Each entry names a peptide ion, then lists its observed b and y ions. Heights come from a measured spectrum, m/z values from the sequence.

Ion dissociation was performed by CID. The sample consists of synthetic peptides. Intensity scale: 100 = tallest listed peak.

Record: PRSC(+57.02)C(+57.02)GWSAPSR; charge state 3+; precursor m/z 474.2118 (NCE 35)
175.119 3 y1
180.106 6 y3²⁺
215.624 3 y4²⁺
251.116 8 b4²⁺
254.161 4 b2
259.140 3 y5²⁺
262.151 3 y2
331.131 9 b5²⁺
341.193 3 b3
352.180 6 y6²⁺
359.204 51 y3
380.690 2 y7²⁺
430.241 44 y4
452.681 75 b7²⁺
460.706 9 y8²⁺
496.197 26 b8²⁺
501.224 5 b4
517.273 100 y5
531.716 27 b9²⁺
540.721 1 y9²⁺
580.242 4 b10²⁺
584.237 4 y10²⁺
623.758 3 b11²⁺
661.254 18 b5
662.288 10 y11²⁺
703.352 10 y6
718.276 11 b6
760.374 6 y7
904.355 6 b7

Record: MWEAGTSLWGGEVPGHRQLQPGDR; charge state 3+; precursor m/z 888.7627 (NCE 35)
290.146 6 y2
318.127 10 b2
343.185 1 y6²⁺
407.214 2 y7²⁺
444.220 5 y4
447.170 7 b3
485.265 2 y8²⁺
518.207 9 b4
553.794 2 y9²⁺
572.279 3 y5
575.228 4 b5
582.305 4 y10²⁺
630.831 38 y11²⁺
676.276 4 b6
680.366 19 y12²⁺
685.363 3 y6
744.887 5 y13²⁺
763.308 4 b7
773.398 23 y14²⁺
801.908 81 y15²⁺
813.421 11 y7
848.383 6 b16²⁺
876.392 28 b8
894.948 9 y16²⁺
926.433 3 b17²⁺
951.490 34 y17²⁺
969.522 2 y8
990.463 3 b18²⁺
995.006 60 y18²⁺
1045.530 35 y19²⁺
1047.005 10 b19²⁺
1062.471 7 b9
1074.041 78 y20²⁺
1106.581 2 y9
1109.559 81 y21²⁺
1111.034 26 b20²⁺
1119.493 4 b10
1159.560 2 b21²⁺
1163.603 2 y10
1174.081 100 y22²⁺
1176.514 4 b11
1245.585 10 b23²⁺
1260.656 2 y11
1267.120 4 y23²⁺
1305.557 2 b12
1404.625 6 b13

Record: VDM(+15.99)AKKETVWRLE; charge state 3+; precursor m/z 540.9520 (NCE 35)
215.103 8 b2
261.145 3 y2
302.166 2 y4²⁺
345.186 3 b6²⁺
351.700 5 y5²⁺
362.138 8 b3
409.707 14 b7²⁺
417.246 12 y3
433.175 8 b4
460.231 14 b8²⁺
466.745 3 y7²⁺
509.766 17 b9²⁺
530.793 6 y8²⁺
561.270 3 b5
594.840 11 y9²⁺
603.325 100 y4
630.359 33 y10²⁺
680.856 6 b11²⁺
689.365 12 b6
702.393 28 y5
703.877 41 y11²⁺
737.398 25 b12²⁺
761.390 55 y12²⁺
803.441 19 y6
818.408 6 b7
919.455 3 b8
932.484 8 y7
1060.579 2 y8

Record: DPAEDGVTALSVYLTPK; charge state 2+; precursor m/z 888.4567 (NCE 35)
284.124 3 b3
345.213 16 y3
413.167 17 b4
458.297 3 y4
528.194 11 b5
585.215 9 b6
621.361 23 y5
684.284 59 b7
720.429 14 y6
785.331 20 b8
807.461 43 y7
830.943 6 y16²⁺
856.368 22 b9
920.545 38 y8
969.452 27 b10
991.582 37 y9
1056.484 9 b11
1092.630 100 y10
1155.553 6 b12
1191.698 9 y11
1248.720 22 y12
1318.616 6 b13
1363.747 29 y13
1431.700 21 b14
1492.789 8 y14
1532.748 17 b15
1563.826 2 y15

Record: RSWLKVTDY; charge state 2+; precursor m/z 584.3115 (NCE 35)
182.081 8 y1
244.140 1 b2
297.108 13 y2
385.737 11 b6²⁺
398.156 10 y3
430.220 7 b3
436.261 14 b7²⁺
462.745 1 y7²⁺
493.775 100 b8²⁺
497.224 6 y4
506.261 2 y8²⁺
543.304 39 b4
625.319 9 y5
671.399 43 b5
738.403 2 y6
770.467 55 b6
871.515 7 b7
986.542 4 b8
1011.515 2 y8

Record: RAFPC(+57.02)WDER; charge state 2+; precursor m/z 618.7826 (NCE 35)
175.119 2 y1
228.146 1 b2
304.162 50 y2
375.214 2 b3
472.267 2 b4
632.297 2 b5
818.377 3 b6
862.351 3 y6
933.404 100 b7
1009.420 6 y7
1062.446 6 b8
1080.457 4 y8

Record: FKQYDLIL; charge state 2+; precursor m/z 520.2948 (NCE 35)
245.186 10 y2
276.171 8 b2
358.270 2 y3
398.205 8 b6²⁺
404.229 3 b3
446.761 5 y7²⁺
454.747 100 b7²⁺
473.297 5 y4
567.293 11 b4
636.360 3 y5
682.320 11 b5
764.419 5 y6
795.404 45 b6
892.514 1 y7
908.488 68 b7

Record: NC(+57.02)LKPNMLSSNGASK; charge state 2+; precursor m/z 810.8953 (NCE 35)
275.081 7 b2
362.203 2 y4
388.165 18 b3
516.260 2 b4
553.269 2 y11²⁺
563.278 3 y6
613.313 2 b5
617.316 4 y12²⁺
630.297 2 b11²⁺
650.310 8 y7
658.808 2 b12²⁺
673.858 4 y13²⁺
694.326 2 b13²⁺
727.356 1 b6
737.842 1 b14²⁺
753.874 7 y14²⁺
763.394 5 y8
858.396 1 b7
894.435 2 y9
971.480 4 b8
1008.478 4 y10
1058.512 2 b9
1105.531 100 y11
1233.626 13 y12
1259.587 2 b11
1346.710 4 y13
1387.646 4 b13
1474.678 1 b14